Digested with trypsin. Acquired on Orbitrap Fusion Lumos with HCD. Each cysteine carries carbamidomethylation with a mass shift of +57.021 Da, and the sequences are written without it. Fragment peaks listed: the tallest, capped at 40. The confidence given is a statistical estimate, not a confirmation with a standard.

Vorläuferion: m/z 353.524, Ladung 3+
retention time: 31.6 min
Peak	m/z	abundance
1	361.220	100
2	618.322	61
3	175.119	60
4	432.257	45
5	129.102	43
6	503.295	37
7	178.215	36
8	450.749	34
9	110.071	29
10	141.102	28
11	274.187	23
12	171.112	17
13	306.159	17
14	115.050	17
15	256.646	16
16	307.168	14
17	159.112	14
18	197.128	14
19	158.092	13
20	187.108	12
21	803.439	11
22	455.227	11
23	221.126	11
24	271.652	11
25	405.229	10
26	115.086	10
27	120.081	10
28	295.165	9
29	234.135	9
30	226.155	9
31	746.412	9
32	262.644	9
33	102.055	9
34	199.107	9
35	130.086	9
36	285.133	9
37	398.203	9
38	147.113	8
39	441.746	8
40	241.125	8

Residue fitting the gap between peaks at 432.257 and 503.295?
The distance between the peaks is 71.038, which fits the residue mass of alanine (A), 71.037.

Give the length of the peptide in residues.
The peptide is 9 residues long.

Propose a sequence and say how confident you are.
TPK[GG]DAASVR (high, 99%)

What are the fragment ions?
y1-NH3 at 158.092 | int(SV-CO) at 159.112 | a2 at 171.112 | y1 at 175.119 | int(SV) at 187.108 | b2 at 199.107 | b3(2+) at 221.126 | y2 at 274.187 | y3 at 361.220 | y4 at 432.257 | int(PK[GG]D) at 455.227 | y5 at 503.295 | y6 at 618.322

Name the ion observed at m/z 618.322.
The annotation at m/z 618.322 is y6, which stands for the last 6 residues (DAASVR), charge 1+.

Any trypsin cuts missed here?
No missed cleavages.